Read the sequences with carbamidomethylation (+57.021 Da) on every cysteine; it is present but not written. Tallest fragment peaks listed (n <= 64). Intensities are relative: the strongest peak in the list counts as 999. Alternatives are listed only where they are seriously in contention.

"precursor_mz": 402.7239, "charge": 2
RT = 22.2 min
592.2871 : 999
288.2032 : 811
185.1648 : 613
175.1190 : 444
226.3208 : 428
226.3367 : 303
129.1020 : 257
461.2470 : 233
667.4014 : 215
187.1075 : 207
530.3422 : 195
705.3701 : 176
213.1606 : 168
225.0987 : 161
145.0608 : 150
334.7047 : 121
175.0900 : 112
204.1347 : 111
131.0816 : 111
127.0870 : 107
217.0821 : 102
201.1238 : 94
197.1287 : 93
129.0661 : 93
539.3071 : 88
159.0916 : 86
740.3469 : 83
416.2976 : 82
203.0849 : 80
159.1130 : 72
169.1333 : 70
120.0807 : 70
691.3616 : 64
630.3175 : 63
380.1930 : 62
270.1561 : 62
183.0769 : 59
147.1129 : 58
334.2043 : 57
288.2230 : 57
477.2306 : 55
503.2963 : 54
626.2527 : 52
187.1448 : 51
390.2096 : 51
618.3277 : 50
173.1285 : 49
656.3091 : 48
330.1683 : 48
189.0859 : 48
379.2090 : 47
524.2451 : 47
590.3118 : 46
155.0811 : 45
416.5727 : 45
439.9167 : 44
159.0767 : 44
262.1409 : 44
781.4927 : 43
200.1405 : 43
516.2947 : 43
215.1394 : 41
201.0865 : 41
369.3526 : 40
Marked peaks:
mz,ion
175.12,y1
390.21,y3
461.25,y4
592.29,y5
705.37,y6
213.16,b2
185.16,a2
Suggested sequence: VIMATNR 0.70; else VLMATNR 0.30
Mass alone cannot separate the I and L versions.

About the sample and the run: The sample derives from Rattus norvegicus. The sample: strain: Brown Norway; material: visual cortex; treatment: orchiectomy. The protease here was trypsin. For these measurements the instrument was Orbitrap Exploris 480.